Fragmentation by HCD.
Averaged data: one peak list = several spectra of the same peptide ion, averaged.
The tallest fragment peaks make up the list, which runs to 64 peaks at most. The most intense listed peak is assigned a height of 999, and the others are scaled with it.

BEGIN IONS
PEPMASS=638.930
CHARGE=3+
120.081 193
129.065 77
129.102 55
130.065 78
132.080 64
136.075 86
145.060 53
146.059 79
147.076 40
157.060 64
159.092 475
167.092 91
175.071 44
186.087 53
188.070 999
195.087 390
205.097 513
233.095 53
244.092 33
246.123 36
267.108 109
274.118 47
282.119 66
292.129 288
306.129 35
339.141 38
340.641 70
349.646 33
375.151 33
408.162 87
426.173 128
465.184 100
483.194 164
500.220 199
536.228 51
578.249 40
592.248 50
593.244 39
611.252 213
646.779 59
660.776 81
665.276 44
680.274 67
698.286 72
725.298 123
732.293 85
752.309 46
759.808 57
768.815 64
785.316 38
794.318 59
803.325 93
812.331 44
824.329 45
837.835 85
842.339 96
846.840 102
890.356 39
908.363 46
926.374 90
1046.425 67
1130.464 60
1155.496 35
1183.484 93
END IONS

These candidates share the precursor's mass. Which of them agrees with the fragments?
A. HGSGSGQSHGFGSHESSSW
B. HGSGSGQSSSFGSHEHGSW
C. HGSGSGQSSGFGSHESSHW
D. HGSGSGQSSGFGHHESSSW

HGSGSGQSSGFGHHESSSW, choice D. b and y ions with a match: 18 for A, 15 for B, 15 for C and 23 for D.

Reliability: secure
Peaks accounted for:
y1 205.097
y2 292.129
y6 732.293
y8 926.374
y10 1130.464
b2 195.087
b3 282.119
b4 339.141
b5 426.173
b6 483.194
b7 611.252
b7++ 306.129
b8 698.286
b8++ 349.646
b9 785.316
b10 842.339
b12 1046.425
b13 1183.484
b13++ 592.248
b14++ 660.776
b15++ 725.298
b16++ 768.815
b17++ 812.331
y2-H2O 274.118
y8-H2O 908.363
b5-H2O 408.162
b6-H2O 465.184
b6-H2O++ 233.095
b7-H2O 593.244
b8-H2O 680.274
b8-H2O++ 340.641
b10-H2O 824.329
b16-H2O++ 759.808
b17-H2O++ 803.325
b18-H2O++ 846.840
a2 167.092
a13 1155.496
internal GS 145.060
internal SS-CO 147.076
internal SS-H2O 157.060
internal SS 175.071
internal GQ 186.087
internal HE 267.108
immonium F 120.081
immonium W 159.092